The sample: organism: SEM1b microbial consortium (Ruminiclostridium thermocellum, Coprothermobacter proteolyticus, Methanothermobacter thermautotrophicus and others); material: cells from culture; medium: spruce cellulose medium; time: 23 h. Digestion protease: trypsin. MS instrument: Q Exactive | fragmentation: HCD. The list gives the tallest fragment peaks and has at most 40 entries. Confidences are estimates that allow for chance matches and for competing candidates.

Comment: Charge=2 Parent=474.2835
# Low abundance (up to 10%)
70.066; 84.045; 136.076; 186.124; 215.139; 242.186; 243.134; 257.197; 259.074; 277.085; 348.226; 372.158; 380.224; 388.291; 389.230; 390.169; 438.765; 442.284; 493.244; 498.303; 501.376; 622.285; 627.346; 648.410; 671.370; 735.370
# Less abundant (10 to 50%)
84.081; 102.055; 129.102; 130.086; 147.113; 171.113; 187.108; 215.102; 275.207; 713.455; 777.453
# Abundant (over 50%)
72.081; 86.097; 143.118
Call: AVEM[Oxidation]LLKK (prob. 99%)
Calculated mass: 946.5521 Da
Precursor error: +0.3 ppm
Share of listed intensity explained: 80%
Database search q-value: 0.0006
Protein match: Glycine reductase (SAMN05660923_01936, A0A1H3A0K6)
Precursor neutral mass: 946.552 Da
Peaks accounted for: 72.081: V immonium, 84.045: E-18 immonium, 84.081: K-17 immonium, 86.097: L/I immonium, 102.055: E immonium, 129.102: y1-18, 130.086: y1-17, 143.118: a2, 147.113: y1, 171.113: b2, 242.186: internal LK, 257.197: y2-18, 259.074: internal EM[Oxidation]-18, 275.207: y2, 277.085: internal EM[Oxidation], 372.158: internal EM[Oxidation]L-18, 380.224: y6-18^2+, 388.291: y3, 389.230: y6^2+, 390.169: internal EM[Oxidation]L, 438.765: y7^2+, 442.284: p-64^2+, 501.376: y4, 648.410: y5, 713.455: y6-64, 777.453: y6